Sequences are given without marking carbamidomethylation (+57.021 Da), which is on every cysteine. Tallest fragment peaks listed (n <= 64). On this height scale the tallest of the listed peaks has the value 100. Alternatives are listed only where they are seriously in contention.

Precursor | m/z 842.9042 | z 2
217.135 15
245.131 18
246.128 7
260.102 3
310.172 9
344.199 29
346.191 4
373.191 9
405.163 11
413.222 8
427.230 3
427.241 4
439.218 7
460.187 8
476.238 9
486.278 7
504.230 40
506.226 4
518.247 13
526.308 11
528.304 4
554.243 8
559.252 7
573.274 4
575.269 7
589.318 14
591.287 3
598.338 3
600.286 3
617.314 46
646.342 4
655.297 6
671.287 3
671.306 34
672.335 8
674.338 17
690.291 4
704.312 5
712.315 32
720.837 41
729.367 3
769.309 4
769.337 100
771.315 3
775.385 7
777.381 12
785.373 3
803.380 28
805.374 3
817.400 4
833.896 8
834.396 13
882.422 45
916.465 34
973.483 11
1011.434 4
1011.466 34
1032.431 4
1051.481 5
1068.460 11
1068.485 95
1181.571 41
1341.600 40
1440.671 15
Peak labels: 310.172 y2, 439.218 y3, 554.243 y4, 655.297 y5, 712.315 y6, 769.337 y7, 882.422 y8, 1011.466 y9, 1068.485 y10, 1181.571 y11, 591.287 y11(2+), 1341.600 y12, 671.306 y12(2+), 1440.671 y13, 720.837 y13(2+), 777.381 y14(2+), 245.131 b2, 344.199 b3, 504.230 b4, 617.314 b5, 674.338 b6, 803.380 b7, 916.465 b8, 973.483 b9, 785.373 b7-H2O, 217.135 a2, 476.238 a4, 589.318 a5, 646.342 a6, 775.385 a7, 833.896 parent-H2O(2+), 834.396 parent-NH3(2+), 373.191 LVC internal, 460.187 CLGE internal, 486.278 LVCL internal
Putative peptide: MLVCLGEIGGTDEYK - 99%
Formula: C72H117N17O25S2; Calculated mass: 1683.7848 Da; Precursor mass error: +5.4 ppm; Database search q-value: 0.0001; Protein match: ATP citrate synthase (NEF87_000072, A0ABY6HJT3); Species: Candidatus Lokiarchaeum; Observed mass: 1683.794 Da; Stretches of unproven order: Y14-K15

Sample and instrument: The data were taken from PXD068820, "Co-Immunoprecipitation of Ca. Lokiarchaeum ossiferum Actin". The sample analysed here came from Candidatus Lokiarchaeum ossiferum. Sample conditions: material: formaldehyde-crosslinked cell lysate; treatment: anti-Lokiactin antibody pull-down; extract: immunoprecipitation, on-bead digest. Digested with trypsin. Measured on timsTOF HT.